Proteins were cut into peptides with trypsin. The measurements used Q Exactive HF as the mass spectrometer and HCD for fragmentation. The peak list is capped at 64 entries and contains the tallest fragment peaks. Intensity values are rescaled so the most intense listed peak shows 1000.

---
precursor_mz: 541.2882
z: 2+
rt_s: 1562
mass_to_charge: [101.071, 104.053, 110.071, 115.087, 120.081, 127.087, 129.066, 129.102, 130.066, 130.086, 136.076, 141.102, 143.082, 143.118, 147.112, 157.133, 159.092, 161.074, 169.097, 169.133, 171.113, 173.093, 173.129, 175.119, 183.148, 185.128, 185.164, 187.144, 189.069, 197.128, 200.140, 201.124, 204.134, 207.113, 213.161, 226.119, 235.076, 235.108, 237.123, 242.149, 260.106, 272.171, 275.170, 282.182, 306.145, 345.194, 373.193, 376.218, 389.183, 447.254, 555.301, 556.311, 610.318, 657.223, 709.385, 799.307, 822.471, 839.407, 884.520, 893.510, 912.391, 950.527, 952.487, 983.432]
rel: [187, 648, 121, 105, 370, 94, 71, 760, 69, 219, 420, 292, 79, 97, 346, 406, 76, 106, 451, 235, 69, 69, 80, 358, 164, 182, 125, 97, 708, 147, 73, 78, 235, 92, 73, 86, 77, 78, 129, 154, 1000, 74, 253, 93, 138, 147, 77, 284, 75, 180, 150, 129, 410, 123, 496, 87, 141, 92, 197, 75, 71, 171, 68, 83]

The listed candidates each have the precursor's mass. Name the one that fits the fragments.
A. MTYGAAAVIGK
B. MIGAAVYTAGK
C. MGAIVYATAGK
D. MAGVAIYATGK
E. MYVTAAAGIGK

Option C, MGAIVYATAGK.

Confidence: confident
Labelled peaks:
- int. GA-CO, 101.071
- imm. M, 104.053
- int. GA, 129.066
- y1-H2O, 129.102
- y1-NH3, 130.086
- imm. Y, 136.076
- y1, 147.112
- int. AI-CO, 157.133
- a2, 161.074
- int. AT, 173.093
- int. AI, 185.128
- int. IV-CO, 185.164
- b2, 189.069
- y2, 204.134
- int. YA-CO, 207.113
- int. IV, 213.161
- int. YA, 235.108
- int. GAI, 242.149
- b3, 260.106
- y3, 275.170
- a4, 345.194
- b4, 373.193
- y4, 376.218
- y5, 447.254
- y6, 610.318
- y7, 709.385
- y8, 822.471
- y9, 893.510
- y10, 950.527